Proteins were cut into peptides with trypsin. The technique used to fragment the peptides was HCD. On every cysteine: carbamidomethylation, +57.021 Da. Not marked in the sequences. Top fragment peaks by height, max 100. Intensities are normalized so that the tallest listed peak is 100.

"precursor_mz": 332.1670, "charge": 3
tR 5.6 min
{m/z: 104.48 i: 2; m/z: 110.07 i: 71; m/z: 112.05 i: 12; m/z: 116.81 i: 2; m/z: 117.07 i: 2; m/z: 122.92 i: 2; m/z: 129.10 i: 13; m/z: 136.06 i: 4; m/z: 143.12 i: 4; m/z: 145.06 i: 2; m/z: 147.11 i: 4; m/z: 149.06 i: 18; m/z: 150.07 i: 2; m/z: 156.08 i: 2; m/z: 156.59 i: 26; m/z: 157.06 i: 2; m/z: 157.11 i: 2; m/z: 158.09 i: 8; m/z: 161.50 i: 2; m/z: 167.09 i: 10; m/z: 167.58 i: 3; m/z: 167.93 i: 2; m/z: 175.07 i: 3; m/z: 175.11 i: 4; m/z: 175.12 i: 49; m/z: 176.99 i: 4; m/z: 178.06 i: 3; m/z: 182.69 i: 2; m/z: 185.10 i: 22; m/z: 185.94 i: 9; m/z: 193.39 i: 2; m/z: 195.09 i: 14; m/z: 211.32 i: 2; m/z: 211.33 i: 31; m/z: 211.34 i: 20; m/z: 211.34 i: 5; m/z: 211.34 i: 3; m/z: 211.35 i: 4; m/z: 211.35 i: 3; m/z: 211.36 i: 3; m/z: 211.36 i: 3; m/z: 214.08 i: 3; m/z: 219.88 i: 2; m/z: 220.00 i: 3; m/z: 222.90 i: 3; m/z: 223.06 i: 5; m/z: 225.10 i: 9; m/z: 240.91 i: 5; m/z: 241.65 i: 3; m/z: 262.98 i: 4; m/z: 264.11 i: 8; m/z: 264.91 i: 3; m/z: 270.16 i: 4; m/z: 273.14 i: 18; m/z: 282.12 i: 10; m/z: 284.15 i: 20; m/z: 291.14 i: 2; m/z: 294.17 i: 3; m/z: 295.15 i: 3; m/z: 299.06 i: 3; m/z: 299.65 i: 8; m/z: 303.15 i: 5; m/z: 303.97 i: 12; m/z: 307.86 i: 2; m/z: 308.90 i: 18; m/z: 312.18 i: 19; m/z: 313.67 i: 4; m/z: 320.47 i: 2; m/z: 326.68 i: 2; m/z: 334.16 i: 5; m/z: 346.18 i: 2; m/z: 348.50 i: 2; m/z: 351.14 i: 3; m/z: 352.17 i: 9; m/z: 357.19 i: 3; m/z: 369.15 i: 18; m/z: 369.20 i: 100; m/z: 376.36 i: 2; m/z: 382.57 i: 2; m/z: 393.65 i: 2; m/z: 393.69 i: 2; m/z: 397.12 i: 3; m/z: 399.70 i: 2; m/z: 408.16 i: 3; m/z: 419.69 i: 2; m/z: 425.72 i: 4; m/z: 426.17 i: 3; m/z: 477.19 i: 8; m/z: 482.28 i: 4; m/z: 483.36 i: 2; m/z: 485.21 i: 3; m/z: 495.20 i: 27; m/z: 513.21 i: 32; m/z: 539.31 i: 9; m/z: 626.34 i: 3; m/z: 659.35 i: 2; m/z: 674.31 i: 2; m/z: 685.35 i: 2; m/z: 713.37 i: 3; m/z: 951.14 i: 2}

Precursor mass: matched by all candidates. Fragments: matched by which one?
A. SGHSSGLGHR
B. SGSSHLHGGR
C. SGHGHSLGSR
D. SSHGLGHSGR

A, sequence SGHSSGLGHR. Matches among the b and y ions: 18 for A, 5 for B, 6 for C and 5 for D.

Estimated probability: 0.99
Assignments:
175.12 y1+
312.18 y2+
156.59 y2++
369.20 y3+
185.10 y3++
482.28 y4+
241.65 y4++
539.31 y5+
270.16 y5++
626.34 y6+
313.67 y6++
713.37 y7+
357.19 y7++
425.72 y8++
284.15 y8+++
303.15 y9+++
145.06 b2+
282.12 b3+
369.15 b4+
513.21 b6+
157.11 y1-H2O+
158.09 y1-NH3+
294.17 y2-H2O+
295.15 y2-NH3+
352.17 y3-NH3+
264.11 b3-H2O+
351.14 b4-H2O+
495.20 b6-H2O+
117.07 a2+
485.21 a6+
157.06 internal-SS-H2O
167.09 internal-GH-CO
175.07 internal-SS
195.09 internal-GH
225.10 internal-HS
110.07 imm(H)